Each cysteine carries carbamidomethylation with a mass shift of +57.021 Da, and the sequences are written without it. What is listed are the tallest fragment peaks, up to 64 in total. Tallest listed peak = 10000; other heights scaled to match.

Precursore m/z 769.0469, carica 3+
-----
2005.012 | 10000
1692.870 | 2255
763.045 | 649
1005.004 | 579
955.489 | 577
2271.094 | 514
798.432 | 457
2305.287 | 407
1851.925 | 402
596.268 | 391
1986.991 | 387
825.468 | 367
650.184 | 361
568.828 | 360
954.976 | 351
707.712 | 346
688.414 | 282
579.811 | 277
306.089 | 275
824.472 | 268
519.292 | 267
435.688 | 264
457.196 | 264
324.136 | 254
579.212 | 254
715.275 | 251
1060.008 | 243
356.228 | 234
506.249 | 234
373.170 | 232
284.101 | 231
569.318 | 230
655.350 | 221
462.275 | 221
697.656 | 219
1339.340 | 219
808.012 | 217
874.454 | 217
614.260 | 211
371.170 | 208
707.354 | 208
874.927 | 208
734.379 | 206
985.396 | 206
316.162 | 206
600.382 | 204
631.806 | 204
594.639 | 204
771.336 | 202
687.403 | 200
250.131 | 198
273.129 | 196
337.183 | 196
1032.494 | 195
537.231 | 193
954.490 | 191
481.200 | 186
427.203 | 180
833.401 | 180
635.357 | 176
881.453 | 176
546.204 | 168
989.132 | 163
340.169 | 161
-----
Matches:
1. WNPGASPADTGDVNVHSGIIAAR, 90%
Modified residues: none | Chemical formula: C99H153N31O33 | Mass error: -2.5 ppm | Share of listed intensity explained: 54% | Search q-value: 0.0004 | Source protein: Glycogen debranching enzyme (Agl, F8VPN4) | Protein's organism: Mus musculus | Residues the ladder does not order: W1-N2, G4-S6, P7-D12, H16-S17, G18-R23
Ions assigned: a2 273.129 | b2-NH3 284.101 | int. TGDV 373.170 | y9^2 462.275 | y10^2 519.292 | y11^2 568.828 | y6 600.382 | p-H2O^3 763.045 | y8 824.472 | y18-H2O^2 881.453 | y20^2 954.490 | y17 1692.870 | y21-H2O 1986.991 | y21 2005.012

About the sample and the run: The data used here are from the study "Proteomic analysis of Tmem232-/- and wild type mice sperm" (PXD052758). Sample source (organism): Mus musculus. Recorded for this sample: material: sperm from caudal epididymis; time: 8 weeks old; multiplexed genotypes: Tmem232 knockout and wild type. Digestion: trypsin. MS instrument: timsTOF Pro. The software merged each recognised isotope cluster into one peak at charge 1.